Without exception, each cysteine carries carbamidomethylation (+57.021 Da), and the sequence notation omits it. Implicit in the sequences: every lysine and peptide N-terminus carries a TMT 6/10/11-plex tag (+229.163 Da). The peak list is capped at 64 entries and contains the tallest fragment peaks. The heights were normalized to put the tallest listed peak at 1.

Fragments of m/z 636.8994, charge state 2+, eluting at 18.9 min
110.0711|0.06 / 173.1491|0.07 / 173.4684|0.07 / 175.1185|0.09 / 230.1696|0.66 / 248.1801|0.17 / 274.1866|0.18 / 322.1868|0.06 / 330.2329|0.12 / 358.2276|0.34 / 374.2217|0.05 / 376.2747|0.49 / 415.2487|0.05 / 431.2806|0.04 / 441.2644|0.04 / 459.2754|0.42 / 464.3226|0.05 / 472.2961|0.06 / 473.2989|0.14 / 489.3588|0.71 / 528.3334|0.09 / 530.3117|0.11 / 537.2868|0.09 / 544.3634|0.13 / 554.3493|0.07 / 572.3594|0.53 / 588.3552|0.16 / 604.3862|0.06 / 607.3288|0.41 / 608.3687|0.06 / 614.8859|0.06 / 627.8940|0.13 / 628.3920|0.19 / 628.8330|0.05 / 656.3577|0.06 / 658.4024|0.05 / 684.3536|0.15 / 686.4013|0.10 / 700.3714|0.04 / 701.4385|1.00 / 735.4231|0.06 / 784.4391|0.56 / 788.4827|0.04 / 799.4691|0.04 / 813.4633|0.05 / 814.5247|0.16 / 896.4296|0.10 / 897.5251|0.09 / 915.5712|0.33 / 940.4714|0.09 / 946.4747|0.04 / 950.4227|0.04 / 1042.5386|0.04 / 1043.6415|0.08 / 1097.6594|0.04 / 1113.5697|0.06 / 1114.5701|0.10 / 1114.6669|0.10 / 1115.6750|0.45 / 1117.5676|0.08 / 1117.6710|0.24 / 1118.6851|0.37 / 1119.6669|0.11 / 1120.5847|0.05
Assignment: QTLPDIK
Certainty: very high, 99%
PTMs: only the fixed ones
Chemical formula: C52[13C]8H103N11[15N]2O16
Calculated mass: 1271.7855 Da
Precursor error: -1.0 ppm
Bond coverage: 6 of 6
Protein's organism: Chaetomium thermophilum
Neutral mass: 1271.784 Da
Order not shown by the fragments: none
Assigned peaks:
mz,ion
376.27,y1
489.36,y2
604.39,y3
701.44,y4
814.52,y5
915.57,y6
358.23,b1
459.28,b2
572.36,b3
784.44,b5
897.53,b6
441.26,b2-H2O
554.35,b3-H2O
330.23,a1
431.28,a2
544.36,a3
627.89,prec-H2O++
628.39,prec-NH3++
230.17,whole tag

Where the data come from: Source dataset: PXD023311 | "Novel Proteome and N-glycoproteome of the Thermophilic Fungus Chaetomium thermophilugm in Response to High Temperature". This sample is of Thermochaetoides thermophila origin. Recorded for this sample: strain: CGMCC 3.17990; material: mycelium; medium: CCM medium; time: 3 days growth; temperature: 30, 50 and 55 °C mixed in one TMT set; fraction: 6. Enzyme used for proteolysis: trypsin. Instrument = Q Exactive Plus; fragmentation = HCD.